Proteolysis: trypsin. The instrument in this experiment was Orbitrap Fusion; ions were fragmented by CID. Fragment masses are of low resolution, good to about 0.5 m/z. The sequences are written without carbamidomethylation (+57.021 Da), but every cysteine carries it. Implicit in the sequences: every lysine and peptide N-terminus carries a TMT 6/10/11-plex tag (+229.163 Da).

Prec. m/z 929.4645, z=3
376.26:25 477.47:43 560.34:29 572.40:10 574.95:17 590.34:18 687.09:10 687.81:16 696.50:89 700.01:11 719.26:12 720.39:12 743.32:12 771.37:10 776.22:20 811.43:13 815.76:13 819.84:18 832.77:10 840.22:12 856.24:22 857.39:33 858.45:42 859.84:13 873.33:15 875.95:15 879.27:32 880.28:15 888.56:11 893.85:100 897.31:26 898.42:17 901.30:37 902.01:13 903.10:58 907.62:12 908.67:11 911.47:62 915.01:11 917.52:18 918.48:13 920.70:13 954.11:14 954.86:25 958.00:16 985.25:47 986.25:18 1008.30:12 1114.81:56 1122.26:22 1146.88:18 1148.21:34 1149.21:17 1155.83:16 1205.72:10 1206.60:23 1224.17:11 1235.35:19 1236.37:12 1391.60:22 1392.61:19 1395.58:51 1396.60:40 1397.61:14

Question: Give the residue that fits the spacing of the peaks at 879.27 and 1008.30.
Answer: A gap of 129.03 fits glutamate (E), residue mass 129.04.

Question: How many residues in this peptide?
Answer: 20 residues long.

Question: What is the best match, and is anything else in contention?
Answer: TIQGNIEYSCPATNECEITK (99%)

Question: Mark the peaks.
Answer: y1 at 376.26 | y3 at 590.34 | y10^2 at 696.50 | y4 at 719.26 | b5 at 743.32 | y11^2 at 776.22 | y12^2 at 819.84 | b13^2 at 832.77 | b6 at 856.24 | y5 at 879.27 | y5 13C at 880.28 | y13^2 at 901.30 | b15^2 at 954.11 | b7 at 985.25 | b7 13C at 986.25 | y6 at 1008.30 | y7 at 1122.26 | b8 at 1148.21 | b8 13C at 1149.21 | b18^2 at 1155.83 | b19^2 at 1205.72 | b9 at 1235.35 | b9 13C at 1236.37 | y10 at 1391.60 | y10 13C at 1392.61 | b10 at 1395.58 | b10 13C at 1396.60